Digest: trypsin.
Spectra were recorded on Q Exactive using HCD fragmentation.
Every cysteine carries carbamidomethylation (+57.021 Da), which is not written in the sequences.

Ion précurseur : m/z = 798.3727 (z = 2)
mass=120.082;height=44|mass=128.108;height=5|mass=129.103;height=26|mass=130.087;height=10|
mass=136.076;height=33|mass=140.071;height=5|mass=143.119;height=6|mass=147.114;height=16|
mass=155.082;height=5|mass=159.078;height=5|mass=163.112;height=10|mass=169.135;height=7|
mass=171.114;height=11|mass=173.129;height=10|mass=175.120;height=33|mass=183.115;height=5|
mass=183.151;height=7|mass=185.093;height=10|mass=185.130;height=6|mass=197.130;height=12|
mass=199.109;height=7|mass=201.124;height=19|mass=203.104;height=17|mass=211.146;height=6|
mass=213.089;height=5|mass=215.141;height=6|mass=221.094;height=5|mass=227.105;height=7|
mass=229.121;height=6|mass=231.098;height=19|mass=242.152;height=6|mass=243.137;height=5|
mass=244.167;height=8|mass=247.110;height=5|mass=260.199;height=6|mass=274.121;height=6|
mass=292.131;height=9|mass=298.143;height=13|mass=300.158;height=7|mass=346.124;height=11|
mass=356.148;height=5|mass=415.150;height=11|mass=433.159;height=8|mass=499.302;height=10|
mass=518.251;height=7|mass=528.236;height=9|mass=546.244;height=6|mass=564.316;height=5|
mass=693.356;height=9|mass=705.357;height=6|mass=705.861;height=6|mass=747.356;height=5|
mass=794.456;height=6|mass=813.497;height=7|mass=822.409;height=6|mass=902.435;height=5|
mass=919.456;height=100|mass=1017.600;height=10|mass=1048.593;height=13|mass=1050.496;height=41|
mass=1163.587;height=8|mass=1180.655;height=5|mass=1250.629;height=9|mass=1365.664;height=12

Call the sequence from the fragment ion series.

Precursor: m/z 798.3727; charge: 2+; neutral mass: 1594.731 Da.

y ladder, starting at 19.018 for water plus a proton, read from the C-terminus:
y1 175.120: +156.102 = R
y? 564.316: +389.196 = a gap, left open
y? 693.356: +129.040 = E
y? 822.409: +129.053 = E
y? 919.456: +97.047 = P
y? 1050.496: +131.040 = M
y? 1163.587: +113.091 = L/I
y? 1250.629: +87.042 = S
Between the last y ion and the whole peptide (MH+): 345.11 = a gap, left open

b series, N-terminal residue first, counted from a proton (1.007):
b2 231.098: +230.091 = possibly E + T, or M + V (order not shown)
b3 346.124: +115.026 = D
b4 433.159: +87.035 = S
b5 546.244: +113.085 = L/I

Result: <230.091>DSLMPEE<389.196>R, incomplete where a mass is shown. Leu and Ile weigh the same, so both are written L.

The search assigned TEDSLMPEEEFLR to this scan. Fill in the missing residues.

Gap 230.091 -> TE (230.090)
Gap 389.196 -> EFL (389.195)
Peptide mass: 1594.718 Da (calculated).

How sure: almost certain, 99%
Peaks accounted for:
y7+ 919.456
imm F 120.082
y8+ 1050.496
y1+ 175.120
b2+ 231.098
internal SL 201.124
a2+ 203.104
b3+ 346.124
b4-H2O+ 415.150
internal SL-CO 173.129
y5+ 693.356
b5-H2O+ 528.236
y10+ 1250.629
b4+ 433.159
y9+ 1163.587
a5+ 518.251
internal PE-CO 199.109
internal PE 227.105
b5+ 546.244
y6+ 822.409
internal PEE 356.148
y7-NH3+ 902.435
internal SL-H2O 183.115
b2-H2O+ 213.089
y4+ 564.316